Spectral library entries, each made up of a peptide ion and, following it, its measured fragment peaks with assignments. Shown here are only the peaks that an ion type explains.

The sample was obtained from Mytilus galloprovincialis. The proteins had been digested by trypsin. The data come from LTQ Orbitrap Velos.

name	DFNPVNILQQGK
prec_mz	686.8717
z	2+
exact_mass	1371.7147
#m/z (Th);Relative intensity [%];label
120.081;5.11;imm F
129.103;2.64;y1-H2O+
147.114;2.51;y1+
169.134;23.78;internal-PV-CO
184.109;1.88;internal-NP-CO
186.125;3.92;y2-H2O+
197.130;13.70;internal-PV
200.141;13.16;internal-NI-CO
204.135;12.61;y2+
212.104;2.72;internal-NP
214.120;6.70;internal-VN
228.136;10.19;internal-NI
235.109;100.00;a2+
242.151;6.10;internal-LQ
245.093;4.16;b2-H2O+
257.125;3.81;internal-QQ
262.120;6.03;internal-FN
263.104;18.07;b2+
311.173;37.48;internal-NPV
314.184;10.30;y3-H2O+
315.167;14.79;y3-NH3+
327.204;3.02;internal-VNI
332.194;14.25;y3+
341.221;5.27;internal-NIL
349.153;2.60;a3+
359.138;2.32;b3-H2O+
370.210;2.46;internal-LQQ
377.147;6.65;b3+
424.259;14.49;internal-PVNI
425.218;7.35;internal-NPVN
442.244;8.14;y4-H2O+
443.226;15.37;y4-NH3+
460.254;10.45;y4+
498.799;2.53;y9++
537.342;5.38;internal-PVNIL
573.338;17.47;y5+
665.402;3.19;internal-PVNILQ
800.468;18.81;y7+
899.532;6.12;y8+
996.586;15.05;y9+
END
P(correct): 99%

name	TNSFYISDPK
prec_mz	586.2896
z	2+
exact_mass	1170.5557
#m/z (Th);Relative intensity [%];label
120.081;6.00;imm F
129.103;9.78;y1-H2O+
130.087;5.24;y1-NH3+
136.076;25.95;imm Y
147.113;16.36;y1+
183.113;2.57;internal-IS-H2O
184.072;3.77;internal-NS-H2O
188.104;4.38;a2+
198.088;3.58;b2-H2O+
199.072;11.87;b2-NH3+
201.124;2.78;internal-IS
202.083;3.69;internal-NS
207.114;21.62;internal-SF-CO
213.088;2.95;internal-DP
216.099;28.61;b2+
226.156;17.30;y2-H2O+
235.109;8.18;internal-SF
244.167;100.00;y2+
249.161;12.88;internal-YI-CO
277.156;4.36;internal-YI
283.145;7.83;internal-FY-CO
285.120;11.40;b3-H2O+
286.102;4.11;b3-NH3+
303.129;5.74;b3+
311.141;4.10;internal-FY
349.152;2.40;internal-NSF
380.162;2.88;internal-SFY-H2O
398.173;6.44;internal-SFY
446.227;7.15;y4+
559.311;7.02;y5+
722.375;10.99;y6+
869.443;3.32;y7+
956.478;5.45;y8+
END
P(correct): 99%